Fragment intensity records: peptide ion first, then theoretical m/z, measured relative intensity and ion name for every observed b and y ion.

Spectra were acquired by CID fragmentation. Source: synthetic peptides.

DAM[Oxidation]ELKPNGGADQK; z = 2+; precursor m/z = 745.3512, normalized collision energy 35
275.171 = 207 <y(2)>
334.107 = 62 <b(3)>
345.164 = 1 <y(7)^2+>
390.198 = 80 <y(3)>
393.691 = 1 <y(8)^2+>
401.194 = 2 <b(7)^2+>
457.738 = 3 <y(9)^2+>
458.216 = 2 <b(8)^2+>
461.235 = 28 <y(4)>
463.149 = 195 <b(4)>
514.280 = 22 <y(10)^2+>
515.237 = 4 <b(10)^2+>
518.257 = 22 <y(5)>
550.756 = 3 <b(11)^2+>
575.278 = 68 <y(6)>
576.233 = 260 <b(5)>
578.801 = 20 <y(11)^2+>
652.319 = 102 <y(12)^2+>
687.838 = 415 <y(13)^2+>
689.321 = 46 <y(7)>
786.374 = 999 <y(8)>
801.381 = 14 <b(7)>
914.469 = 332 <y(9)>
915.424 = 162 <b(8)>
972.445 = 10 <b(9)>
1027.553 = 144 <y(10)>
1029.467 = 28 <b(10)>
1100.504 = 54 <b(11)>
1156.596 = 55 <y(11)>
1215.531 = 694 <b(12)>
1303.631 = 1 <y(12)>
1343.590 = 40 <b(13)>

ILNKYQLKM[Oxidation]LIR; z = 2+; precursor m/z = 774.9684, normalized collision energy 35
227.175 = 23 <b(2)>
288.203 = 116 <y(2)>
341.218 = 130 <b(3)>
395.254 = 6 <y(6)^2+>
401.287 = 148 <y(3)>
437.263 = 5 <b(7)^2+>
459.284 = 36 <y(7)^2+>
469.313 = 163 <b(4)>
501.311 = 279 <b(8)^2+>
548.323 = 260 <y(4)>
574.828 = 23 <b(9)^2+>
604.863 = 192 <y(9)^2+>
631.370 = 43 <b(10)^2+>
632.377 = 290 <b(5)>
661.884 = 999 <y(10)^2+>
676.417 = 300 <y(5)>
687.913 = 95 <b(11)^2+>
718.426 = 221 <y(11)^2+>
760.435 = 254 <b(6)>
789.502 = 210 <y(6)>
873.519 = 226 <b(7)>
917.560 = 480 <y(7)>
1001.614 = 197 <b(8)>
1080.623 = 746 <y(8)>
1148.650 = 41 <b(9)>
1208.718 = 70 <y(9)>
1261.734 = 52 <b(10)>
1322.761 = 56 <y(10)>
1374.818 = 162 <b(11)>

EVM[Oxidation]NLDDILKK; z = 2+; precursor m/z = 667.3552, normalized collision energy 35
229.118 = 29 <b(2)>
275.208 = 166 <y(2)>
376.154 = 68 <b(3)>
388.292 = 152 <y(3)>
422.761 = 2 <y(7)^2+>
479.782 = 36 <y(8)^2+>
490.197 = 70 <b(4)>
501.376 = 537 <y(4)>
553.300 = 914 <y(9)^2+>
594.302 = 42 <b(10)^2+>
602.834 = 626 <y(10)^2+>
603.281 = 626 <b(5)>
616.403 = 999 <y(5)>
718.308 = 149 <b(6)>
731.430 = 756 <y(6)>
833.335 = 111 <b(7)>
844.514 = 217 <y(7)>
946.419 = 126 <b(8)>
958.557 = 457 <y(8)>
1059.503 = 118 <b(9)>
1105.592 = 184 <y(9)>
1187.598 = 97 <b(10)>
1204.661 = 16 <y(10)>

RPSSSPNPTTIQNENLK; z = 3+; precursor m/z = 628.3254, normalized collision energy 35
252.145 = 1 <y(4)^2+>
254.161 = 17 <b(2)>
258.132 = 5 <b(5)^2+>
260.197 = 31 <y(2)>
306.659 = 12 <b(6)^2+>
309.166 = 3 <y(5)^2+>
341.193 = 10 <b(3)>
363.680 = 89 <b(7)^2+>
373.196 = 49 <y(6)^2+>
374.240 = 81 <y(3)>
412.206 = 50 <b(8)^2+>
428.225 = 13 <b(4)>
429.738 = 99 <y(7)^2+>
462.730 = 525 <b(9)^2+>
480.261 = 122 <y(8)^2+>
503.282 = 98 <y(4)>
513.254 = 203 <b(10)^2+>
515.257 = 121 <b(5)>
579.312 = 453 <y(10)^2+>
612.310 = 25 <b(6)>
617.325 = 999 <y(5)>
633.826 = 38 <b(12)^2+>
636.333 = 4 <y(11)^2+>
684.859 = 65 <y(12)^2+>
690.847 = 90 <b(13)^2+>
726.353 = 656 <b(7)>
728.376 = 108 <y(13)^2+>
745.384 = 619 <y(6)>
755.368 = 151 <b(14)^2+>
771.892 = 7 <y(14)^2+>
812.390 = 129 <b(15)^2+>
815.408 = 9 <y(15)^2+>
823.406 = 11 <b(8)>
858.468 = 323 <y(7)>
868.932 = 567 <b(16)^2+>
924.453 = 82 <b(9)>
959.516 = 363 <y(8)>
1025.501 = 65 <b(10)>
1060.563 = 21 <y(9)>
1138.585 = 25 <b(11)>
1157.616 = 30 <y(10)>
1266.644 = 1 <b(12)>
1271.659 = 1 <y(11)>
1736.856 = 1 <b(16)>

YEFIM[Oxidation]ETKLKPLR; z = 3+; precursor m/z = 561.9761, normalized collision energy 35
175.119 = 10 <y(1)>
193.132 = 1 <y(3)^2+>
257.179 = 4 <y(4)^2+>
288.203 = 2 <y(2)>
293.113 = 140 <b(2)>
313.721 = 4 <y(5)^2+>
377.769 = 12 <y(6)^2+>
385.256 = 70 <y(3)>
428.292 = 23 <y(7)^2+>
440.182 = 35 <b(3)>
492.814 = 17 <y(8)^2+>
513.351 = 21 <y(4)>
529.747 = 13 <b(8)^2+>
553.266 = 60 <b(4)>
566.331 = 16 <y(9)^2+>
586.289 = 6 <b(9)^2+>
622.873 = 93 <y(10)^2+>
626.435 = 28 <y(5)>
650.336 = 6 <b(10)^2+>
696.408 = 999 <y(11)^2+>
698.863 = 11 <b(11)^2+>
700.301 = 8 <b(5)>
754.530 = 11 <y(6)>
755.405 = 7 <b(12)^2+>
760.929 = 131 <y(12)^2+>
829.344 = 4 <b(6)>
855.577 = 12 <y(7)>
930.391 = 4 <b(7)>
984.620 = 2 <y(8)>
1058.486 = 2 <b(8)>
1131.655 = 1 <y(9)>
1171.570 = 9 <b(9)>

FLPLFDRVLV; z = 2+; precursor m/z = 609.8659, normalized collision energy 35
231.170 = 31 <y(2)>
261.160 = 50 <b(2)>
301.187 = 1 <y(5)^2+>
330.239 = 4 <y(3)>
358.213 = 8 <b(3)>
374.721 = 1 <y(6)^2+>
431.263 = 1 <y(7)^2+>
445.250 = 1 <b(7)^2+>
471.297 = 20 <b(4)>
479.790 = 999 <y(8)^2+>
486.340 = 8 <y(4)>
494.784 = 76 <b(8)^2+>
536.332 = 5 <y(9)^2+>
551.326 = 338 <b(9)^2+>
601.367 = 36 <y(5)>
618.365 = 9 <b(5)>
733.392 = 3 <b(6)>
748.435 = 49 <y(6)>
861.519 = 9 <y(7)>
889.493 = 12 <b(7)>
958.572 = 178 <y(8)>
988.561 = 97 <b(8)>
1101.646 = 19 <b(9)>

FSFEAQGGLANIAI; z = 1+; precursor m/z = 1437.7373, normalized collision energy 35
582.256 = 7 <b(5)>
614.387 = 4 <y(6)>
671.409 = 4 <y(7)>
710.314 = 18 <b(6)>
728.430 = 43 <y(8)>
767.336 = 9 <b(7)>
824.357 = 23 <b(8)>
856.489 = 24 <y(9)>
927.526 = 20 <y(10)>
937.441 = 75 <b(9)>
1008.479 = 109 <b(10)>
1056.568 = 9 <y(11)>
1122.521 = 127 <b(11)>
1203.637 = 10 <y(12)>
1235.605 = 999 <b(12)>
1290.669 = 14 <y(13)>
1306.643 = 386 <b(13)>